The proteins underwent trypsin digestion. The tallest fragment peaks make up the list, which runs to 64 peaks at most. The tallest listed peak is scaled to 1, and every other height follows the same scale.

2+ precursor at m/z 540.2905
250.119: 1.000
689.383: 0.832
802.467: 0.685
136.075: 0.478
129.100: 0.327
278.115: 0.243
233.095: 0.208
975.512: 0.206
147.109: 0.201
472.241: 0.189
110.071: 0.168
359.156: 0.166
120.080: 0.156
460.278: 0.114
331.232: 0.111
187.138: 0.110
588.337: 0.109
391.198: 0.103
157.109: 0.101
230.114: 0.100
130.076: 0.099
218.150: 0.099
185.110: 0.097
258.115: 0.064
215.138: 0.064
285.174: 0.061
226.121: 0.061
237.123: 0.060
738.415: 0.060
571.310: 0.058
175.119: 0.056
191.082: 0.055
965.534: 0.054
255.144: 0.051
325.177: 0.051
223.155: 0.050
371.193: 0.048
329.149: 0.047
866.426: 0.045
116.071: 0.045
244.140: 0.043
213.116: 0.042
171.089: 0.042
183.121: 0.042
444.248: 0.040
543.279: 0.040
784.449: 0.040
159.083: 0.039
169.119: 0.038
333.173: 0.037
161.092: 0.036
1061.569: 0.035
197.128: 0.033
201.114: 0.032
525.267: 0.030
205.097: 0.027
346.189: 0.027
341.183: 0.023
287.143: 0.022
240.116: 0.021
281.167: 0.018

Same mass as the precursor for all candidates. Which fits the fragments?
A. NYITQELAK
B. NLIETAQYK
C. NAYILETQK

A, NYITQELAK. The b and y ions that match come to 9 for A, 3 for B and 1 for C.

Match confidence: 99%
Annotated peaks:
| m/z | ion |
|---|---|
| 218.15 | y2 +AK |
| 331.23 | y3 +L |
| 460.28 | y4 +E |
| 588.34 | y5 +Q |
| 689.38 | y6 +T |
| 802.47 | y7 +I |
| 965.53 | y8 +Y |
| 278.12 | b2 +NY |
| 391.20 | b3 +I |
| 571.31 | y5-17 |
| 250.12 | a2 |
| 197.13 | internal-IT-18 |
| 215.14 | internal-IT |
| 230.11 | internal-TQ |
| 359.16 | internal-TQE |
| 371.19 | internal-QEL |
| 472.24 | internal-ITQE |
| 136.08 | imm(Y) |